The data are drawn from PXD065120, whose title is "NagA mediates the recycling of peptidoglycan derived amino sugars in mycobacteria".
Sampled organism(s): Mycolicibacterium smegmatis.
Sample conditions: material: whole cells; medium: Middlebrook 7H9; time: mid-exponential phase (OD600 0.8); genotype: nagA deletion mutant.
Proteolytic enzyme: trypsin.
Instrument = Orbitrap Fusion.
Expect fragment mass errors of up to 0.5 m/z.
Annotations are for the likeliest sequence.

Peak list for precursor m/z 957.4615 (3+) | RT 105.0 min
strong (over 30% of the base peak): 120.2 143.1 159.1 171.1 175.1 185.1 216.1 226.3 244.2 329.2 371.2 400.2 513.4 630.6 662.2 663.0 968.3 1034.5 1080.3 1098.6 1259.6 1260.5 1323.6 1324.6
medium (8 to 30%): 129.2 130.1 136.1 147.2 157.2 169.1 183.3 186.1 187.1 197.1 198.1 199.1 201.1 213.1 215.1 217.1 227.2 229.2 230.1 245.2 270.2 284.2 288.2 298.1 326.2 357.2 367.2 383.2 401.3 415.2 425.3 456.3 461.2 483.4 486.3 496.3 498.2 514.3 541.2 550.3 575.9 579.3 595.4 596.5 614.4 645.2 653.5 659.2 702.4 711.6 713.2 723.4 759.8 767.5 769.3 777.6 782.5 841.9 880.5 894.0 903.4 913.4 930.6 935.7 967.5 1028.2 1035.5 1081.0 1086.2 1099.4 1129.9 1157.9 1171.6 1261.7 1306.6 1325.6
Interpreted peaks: y1 +R = 175.1, y2 +I = 288.2, y4 +DM(ox) = 550.3, y8 = 967.5, y9 +M = 1098.6, y11 +PQ = 1323.6, y11^2 = 662.2, y14^2 +FIV = 841.9, b2 +SQ = 216.1, b3 +L = 329.2, b4 +A = 400.2, b5 +L = 513.4, b6 +T = 614.4, y1-18 = 157.2, y2-18 = 270.2, y11-17 = 1306.6, b2-17 = 199.1, b4-17 = 383.2, b5-17 = 496.3, b7-18 = 782.5, a9 = 930.6, immonium F = 120.2, immonium W = 159.1, y9 M+1 = 1099.4, y11 M+1 = 1324.6
First choice: SQLALTWGTETFIVPQMSNTDDM(ox)IR
Probability: 98%
Close rivals: -
Chemical formula: C124H196N32O42S2; Mass error: +0.0 ppm; Cleavages seen: 12 of 24; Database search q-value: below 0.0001; From protein: Pyruvate kinase (pyk, I7GAS3); Location: 403-427; Taxon: Mycolicibacterium smegmatis; Measured neutral mass: 2869.363 Da